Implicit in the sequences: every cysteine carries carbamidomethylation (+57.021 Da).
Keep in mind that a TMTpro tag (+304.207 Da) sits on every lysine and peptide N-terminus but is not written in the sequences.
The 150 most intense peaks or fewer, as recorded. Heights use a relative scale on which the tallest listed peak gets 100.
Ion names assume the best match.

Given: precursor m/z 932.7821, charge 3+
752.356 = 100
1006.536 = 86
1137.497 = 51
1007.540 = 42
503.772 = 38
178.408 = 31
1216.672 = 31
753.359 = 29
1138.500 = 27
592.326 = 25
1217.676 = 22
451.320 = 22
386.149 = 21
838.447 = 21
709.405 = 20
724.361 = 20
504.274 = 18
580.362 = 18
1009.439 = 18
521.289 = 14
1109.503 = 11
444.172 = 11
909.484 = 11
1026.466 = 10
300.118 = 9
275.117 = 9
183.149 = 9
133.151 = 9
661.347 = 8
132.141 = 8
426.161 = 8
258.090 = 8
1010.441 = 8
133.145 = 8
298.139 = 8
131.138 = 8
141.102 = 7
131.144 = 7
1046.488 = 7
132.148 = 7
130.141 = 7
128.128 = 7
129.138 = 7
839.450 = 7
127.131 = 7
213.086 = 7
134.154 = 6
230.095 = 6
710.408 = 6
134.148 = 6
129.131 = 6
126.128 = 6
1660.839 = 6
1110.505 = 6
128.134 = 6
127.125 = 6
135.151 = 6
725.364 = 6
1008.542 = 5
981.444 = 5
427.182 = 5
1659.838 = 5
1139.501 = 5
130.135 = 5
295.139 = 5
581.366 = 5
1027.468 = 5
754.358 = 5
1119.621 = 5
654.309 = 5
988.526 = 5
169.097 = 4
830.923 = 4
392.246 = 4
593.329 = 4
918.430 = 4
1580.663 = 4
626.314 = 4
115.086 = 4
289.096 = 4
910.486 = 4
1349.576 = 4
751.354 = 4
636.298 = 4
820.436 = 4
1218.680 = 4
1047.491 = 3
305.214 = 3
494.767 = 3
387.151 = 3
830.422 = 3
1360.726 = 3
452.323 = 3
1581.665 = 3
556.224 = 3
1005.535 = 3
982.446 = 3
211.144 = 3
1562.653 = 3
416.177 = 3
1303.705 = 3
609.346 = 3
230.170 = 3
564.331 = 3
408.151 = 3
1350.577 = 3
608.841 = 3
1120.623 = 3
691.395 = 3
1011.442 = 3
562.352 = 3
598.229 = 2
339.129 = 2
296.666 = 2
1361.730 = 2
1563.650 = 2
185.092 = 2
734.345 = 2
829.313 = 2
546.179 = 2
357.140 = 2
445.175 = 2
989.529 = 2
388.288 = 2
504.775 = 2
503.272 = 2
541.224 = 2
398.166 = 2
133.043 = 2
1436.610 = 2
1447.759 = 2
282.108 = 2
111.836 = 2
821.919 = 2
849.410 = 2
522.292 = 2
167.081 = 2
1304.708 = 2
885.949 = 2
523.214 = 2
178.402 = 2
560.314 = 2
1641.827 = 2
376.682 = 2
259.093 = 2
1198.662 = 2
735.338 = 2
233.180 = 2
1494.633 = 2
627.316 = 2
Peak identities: 752.356 (b4); 1006.536 (y6); 1137.497 (b7); 1007.540 (y6 M+1); 503.772 (y6++); 1216.672 (y8); 753.359 (b4 M+1); 1138.500 (b7 M+1); 592.326 (b3); 1217.676 (y8 M+1); 451.320 (y1); 386.149 (int PCQ); 838.447 (y4); 709.405 (y3); 724.361 (a4); 504.274 (y6++ M+1); 580.362 (y2); 1009.439 (b6); 521.289 (b2); 1109.503 (a7); 444.172 (int PDSGS); 909.484 (y5); 300.118 (int PDS); 183.149 (int PL-CO); 133.151 (tag reporter); 132.141 (tag reporter); 258.090 (int CP); 1010.441 (b6 M+1); 133.145 (tag reporter); 298.139 (int PAE); 131.138 (tag reporter); 141.102 (int PA-CO); 131.144 (tag reporter); 132.148 (tag reporter); 130.141 (tag reporter); 128.128 (tag reporter); 129.138 (tag reporter); 839.450 (y4 M+1); 127.131 (tag reporter); 213.086 (int PD); 134.154 (tag reporter); 230.095 (int CP-CO); 710.408 (y3 M+1); 134.148 (tag reporter); 129.131 (tag reporter); 126.128 (tag reporter); 1660.839 (y13 M+1); 1110.505 (a7 M+1); 128.134 (tag reporter); 127.125 (tag reporter); 135.151 (tag reporter); 725.364 (a4 M+1); 1008.542 (y6 M+2); 981.444 (a6); 427.182 (int PAEE); 1659.838 (y13); 1139.501 (b7 M+2); 130.135 (tag reporter); 581.366 (y2 M+1); 754.358 (b4 M+2); 1119.621 (y7); 988.526 (y6-H2O); 169.097 (int PA); 830.923 (y13++ M+1); 392.246 (b1); 593.329 (b3 M+1); 1580.663 (b12); 289.096 (int CQ); 910.486 (y5 M+1); 1349.576 (b9); 820.436 (y4-H2O); 1218.680 (y8 M+2); 305.214 (intact tag); 494.767 (y6-H2O++); 387.151 (int PCQ M+1); 830.422 (y13++); 1360.726 (y10); 452.323 (y1 M+1); 1581.665 (b12 M+1); 556.224 (int PAEEE); 982.446 (a6 M+1); 211.144 (int PL); 1562.653 (b12-H2O); 1303.705 (y9); 609.346 (y8++ M+1); 564.331 (a3); 1350.577 (b9 M+1); 608.841 (y8++); 1120.623 (y7 M+1); 691.395 (y3-H2O); 1011.442 (b6 M+2); 562.352 (y2-H2O); 598.229 (int PCQPD); 1361.730 (y10 M+1); 1563.650 (b12-H2O M+1); 185.092 (int SP); 734.345 (b4-H2O); 546.179 (int CPCQ); 357.140 (int PDSG); 445.175 (int PDSGS M+1); 989.529 (y6-H2O M+1); 504.775 (y6++ M+2); 541.224 (int PDSGSP); 133.043 (imm C(cam)); 1436.610 (b10); 1447.759 (y11); 282.108 (int PDS-H2O); 849.410 (b5); 522.292 (b2 M+1); 167.081 (int SP-H2O); 1304.708 (y9 M+1); 560.314 (y7++); 1641.827 (y13-H2O); 259.093 (int EE); 1198.662 (y8-H2O)
Putative peptide: SEACPCQPDSGSPLPAEEEK
Probability: 0.99
Mass error: +0.2 ppm
Matched intensity: 87%
Bond coverage: 18 of 19
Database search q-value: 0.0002
Protein: Protein scribble homolog (SCRIB, Q14160)
Location: 493-512
Measured neutral mass: 2795.324 Da

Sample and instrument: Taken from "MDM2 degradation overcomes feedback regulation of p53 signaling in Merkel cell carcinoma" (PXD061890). Sample source (organism): Homo sapiens. Proteins were subjected to digestion with trypsin. The measurements used Orbitrap Fusion Lumos as the mass spectrometer and HCD for fragmentation.